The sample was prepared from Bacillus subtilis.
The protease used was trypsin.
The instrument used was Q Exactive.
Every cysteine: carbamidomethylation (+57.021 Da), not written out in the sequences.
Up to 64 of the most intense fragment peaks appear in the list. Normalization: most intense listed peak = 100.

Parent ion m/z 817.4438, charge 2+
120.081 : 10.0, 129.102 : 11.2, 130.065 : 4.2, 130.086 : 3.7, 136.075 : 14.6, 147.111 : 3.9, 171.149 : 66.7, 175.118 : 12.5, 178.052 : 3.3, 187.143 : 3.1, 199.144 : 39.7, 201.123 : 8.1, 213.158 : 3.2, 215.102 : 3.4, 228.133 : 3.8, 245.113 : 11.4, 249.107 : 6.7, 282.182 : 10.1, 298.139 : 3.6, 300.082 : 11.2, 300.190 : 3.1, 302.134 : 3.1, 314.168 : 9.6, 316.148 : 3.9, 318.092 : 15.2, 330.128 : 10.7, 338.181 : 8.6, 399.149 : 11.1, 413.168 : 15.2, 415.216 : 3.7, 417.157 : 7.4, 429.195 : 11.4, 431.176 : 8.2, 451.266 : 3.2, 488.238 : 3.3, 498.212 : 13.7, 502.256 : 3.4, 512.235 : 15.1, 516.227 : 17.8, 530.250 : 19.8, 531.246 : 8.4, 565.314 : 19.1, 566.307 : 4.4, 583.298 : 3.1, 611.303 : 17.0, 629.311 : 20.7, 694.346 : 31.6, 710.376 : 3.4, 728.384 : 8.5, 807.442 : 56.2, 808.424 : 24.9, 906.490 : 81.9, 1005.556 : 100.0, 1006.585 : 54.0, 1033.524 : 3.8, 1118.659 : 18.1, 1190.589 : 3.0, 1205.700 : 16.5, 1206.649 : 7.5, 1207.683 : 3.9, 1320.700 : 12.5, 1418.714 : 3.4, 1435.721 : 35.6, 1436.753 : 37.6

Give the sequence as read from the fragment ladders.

Precursor m/z 817.4438 at 2+ works out to 1632.873 Da neutral mass.

y ions: C-terminus first, starting mass water plus a proton (19.018):
y1 175.118: +156.100 = R
y2 338.181: +163.063 = Y
y3 451.266: +113.085 = L/I
y4 565.314: +114.048 = N
y5 694.346: +129.032 = E
y6 807.442: +113.096 = L/I
y7 906.490: +99.048 = V
y8 1005.556: +99.066 = V
y9 1118.659: +113.103 = L/I
y10 1205.700: +87.041 = S
How far from the last y ion to MH+? 428.18 = a gap of unknown composition

b ladder (N-terminus first), start = proton (1.007):
b2 199.144: +198.137 = perhaps V + V
b3 314.168: +115.024 = D
b4 429.195: +115.027 = D
b5 516.227: +87.032 = S
b6 629.311: +113.084 = L/I
b7 728.384: +99.073 = V

Together the steps give {198.137}DDSLVVLENLYR, with each open stretch written as its mass. Mass does not tell L from I, so L stands for either.

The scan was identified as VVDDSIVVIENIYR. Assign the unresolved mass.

198.137 Da is VV, whose residues add up to 198.137.
Its calculated mass is 1632.872 Da, and the precursor gives 1632.873.

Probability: 0.99
What each peak is: 175.118 y_1 | 338.181 y_2 | 451.266 y_3 | 565.314 y_4 | 694.346 y_5 | 807.442 y_6 | 906.490 y_7 | 1005.556 y_8 | 1118.659 y_9 | 1205.700 y_10 | 1320.700 y_11 | 1435.721 y_12 | 199.144 b_2 | 314.168 b_3 | 429.195 b_4 | 516.227 b_5 | 629.311 b_6 | 728.384 b_7 | 1418.714 y_12-NH3 | 498.212 b_5-H2O | 611.303 b_6-H2O | 710.376 b_7-H2O | 171.149 a_2 | 808.424 precursor-H2O^2 | 201.123 int SI | 213.158 int IV | 215.102 int VD | 228.133 int NI | 282.182 int SIV-H2O | 298.139 int DSI-H2O | 300.082 int DDS-H2O | 300.190 int SIV | 316.148 int DSI | 318.092 int DDS | 330.128 int VDD | 415.216 int DSIV | 417.157 int VDDS | 431.176 int DDSI | 136.075 Imm-Y